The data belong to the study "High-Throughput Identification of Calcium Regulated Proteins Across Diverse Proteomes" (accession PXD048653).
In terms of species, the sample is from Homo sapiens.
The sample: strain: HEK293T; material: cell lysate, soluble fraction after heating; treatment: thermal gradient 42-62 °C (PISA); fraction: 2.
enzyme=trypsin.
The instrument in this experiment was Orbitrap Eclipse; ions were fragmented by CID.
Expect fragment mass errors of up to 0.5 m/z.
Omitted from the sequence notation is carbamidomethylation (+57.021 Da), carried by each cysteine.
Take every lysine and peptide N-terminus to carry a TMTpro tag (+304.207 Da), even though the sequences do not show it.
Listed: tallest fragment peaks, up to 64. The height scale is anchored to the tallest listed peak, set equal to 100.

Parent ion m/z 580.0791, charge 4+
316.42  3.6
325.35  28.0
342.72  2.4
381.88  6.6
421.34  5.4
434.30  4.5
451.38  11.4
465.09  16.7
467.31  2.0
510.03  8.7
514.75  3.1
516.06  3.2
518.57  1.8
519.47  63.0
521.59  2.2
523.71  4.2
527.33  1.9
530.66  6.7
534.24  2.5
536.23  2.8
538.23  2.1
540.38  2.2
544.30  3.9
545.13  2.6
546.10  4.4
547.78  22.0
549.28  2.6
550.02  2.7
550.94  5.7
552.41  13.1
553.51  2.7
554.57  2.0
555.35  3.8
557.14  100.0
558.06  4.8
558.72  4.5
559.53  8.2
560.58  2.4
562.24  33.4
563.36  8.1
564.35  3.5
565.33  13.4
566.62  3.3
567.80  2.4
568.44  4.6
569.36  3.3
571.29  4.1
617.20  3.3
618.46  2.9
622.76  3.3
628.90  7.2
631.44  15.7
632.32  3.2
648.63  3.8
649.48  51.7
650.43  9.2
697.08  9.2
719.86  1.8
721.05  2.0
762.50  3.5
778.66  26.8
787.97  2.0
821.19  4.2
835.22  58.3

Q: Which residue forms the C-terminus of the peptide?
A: Lysine (K).

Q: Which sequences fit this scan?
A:
  ELHVQNVHMYLPTK (confident, 99%)

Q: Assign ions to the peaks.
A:
- 325.35: y(3) 2+
- 451.38: y(1)
- 465.09: b(9) 3+
- 519.47: a(2) or b(10) 3+
- 552.41: y(2)
- 553.51: y(2) isotope
- 557.14: b(11) 3+
- 631.44: b(8) 2+ or y(3)-H2O
- 649.48: y(3)
- 650.43: y(3) isotope
- 697.08: b(9) 2+
- 762.50: y(4)
- 778.66: b(10) 2+
- 835.22: b(11) 2+